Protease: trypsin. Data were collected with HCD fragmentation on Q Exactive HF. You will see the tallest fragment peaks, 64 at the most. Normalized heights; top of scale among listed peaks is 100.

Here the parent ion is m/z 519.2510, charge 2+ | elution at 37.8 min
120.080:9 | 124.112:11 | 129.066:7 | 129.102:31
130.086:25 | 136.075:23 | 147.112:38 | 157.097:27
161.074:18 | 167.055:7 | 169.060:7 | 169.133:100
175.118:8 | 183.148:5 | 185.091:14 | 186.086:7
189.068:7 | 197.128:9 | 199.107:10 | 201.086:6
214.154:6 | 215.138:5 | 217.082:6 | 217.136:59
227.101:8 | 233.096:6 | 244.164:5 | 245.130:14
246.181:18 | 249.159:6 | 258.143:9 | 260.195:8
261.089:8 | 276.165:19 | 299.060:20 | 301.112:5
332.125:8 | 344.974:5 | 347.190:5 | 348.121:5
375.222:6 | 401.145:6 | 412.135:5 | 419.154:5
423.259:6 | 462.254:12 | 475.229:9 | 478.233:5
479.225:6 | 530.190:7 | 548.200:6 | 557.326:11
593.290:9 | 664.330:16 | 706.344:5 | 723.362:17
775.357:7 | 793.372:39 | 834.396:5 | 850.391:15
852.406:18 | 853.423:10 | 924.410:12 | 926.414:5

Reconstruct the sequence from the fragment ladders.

At charge 2+, a precursor m/z of 519.2510 gives a neutral mass of 1036.487 Da.

The y-ion series, read from the C-terminus, with a start of 19.018 (water plus a proton):
y1 147.112: +128.094 = K
y2 246.181: +99.069 = V
y3 375.222: +129.041 = E
y4 462.254: +87.032 = S
y5 593.290: +131.036 = M
y6 664.330: +71.040 = A
y7 793.372: +129.042 = E
y8 924.410: +131.038 = M
Delta (MH+ - last y): 113.08 = L/I

This spectrum was matched to LMEAMSEVK, which has a computed mass of 1036.493 Da. The steps do not tell L from I, so the letters chosen there are not shown by the ladders.

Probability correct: 0.99
Fragment annotation:
147.112 y1
246.181 y2
375.222 y3
462.254 y4
593.290 y5
664.330 y6
793.372 y7
924.410 y8
245.130 b2
129.102 y1-H2O
130.086 y1-NH3
775.357 y7-H2O
217.136 a2
332.125 MEA internal
348.121 MSE internal
419.154 EAMS internal